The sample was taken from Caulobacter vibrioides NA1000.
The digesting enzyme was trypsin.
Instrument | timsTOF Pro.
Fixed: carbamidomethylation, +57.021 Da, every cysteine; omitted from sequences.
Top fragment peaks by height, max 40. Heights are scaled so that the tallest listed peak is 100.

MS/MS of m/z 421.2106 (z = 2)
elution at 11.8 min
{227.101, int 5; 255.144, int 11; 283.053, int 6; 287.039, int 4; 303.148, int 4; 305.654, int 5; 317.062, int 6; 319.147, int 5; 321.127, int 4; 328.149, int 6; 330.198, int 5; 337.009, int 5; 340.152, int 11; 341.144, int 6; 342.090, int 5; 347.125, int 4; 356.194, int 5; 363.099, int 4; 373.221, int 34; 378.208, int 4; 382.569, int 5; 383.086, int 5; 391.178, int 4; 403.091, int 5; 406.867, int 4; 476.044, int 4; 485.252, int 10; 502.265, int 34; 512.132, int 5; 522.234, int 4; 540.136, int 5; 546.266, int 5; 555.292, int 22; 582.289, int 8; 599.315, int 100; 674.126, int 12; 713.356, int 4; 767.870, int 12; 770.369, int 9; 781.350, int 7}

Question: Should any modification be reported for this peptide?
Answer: No, nothing to report.

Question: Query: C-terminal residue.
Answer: R = arginine.

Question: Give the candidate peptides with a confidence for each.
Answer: AGNPETPR (0.99)

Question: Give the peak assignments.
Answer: y5 599.315; y3 373.221; y4 502.265; y2-NH3 255.144; y7 770.369; y5-NH3 582.289; internal PET 328.149; internal NPE 341.144; internal PE 227.101; y3-NH3 356.194; y6 713.356

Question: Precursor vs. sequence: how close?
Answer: The deviation from the calculated m/z of 421.2118 is -2.8 ppm.

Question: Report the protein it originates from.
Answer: histidine kinase (CCNA_01239, A0A0H3C621), residues 77 to 84.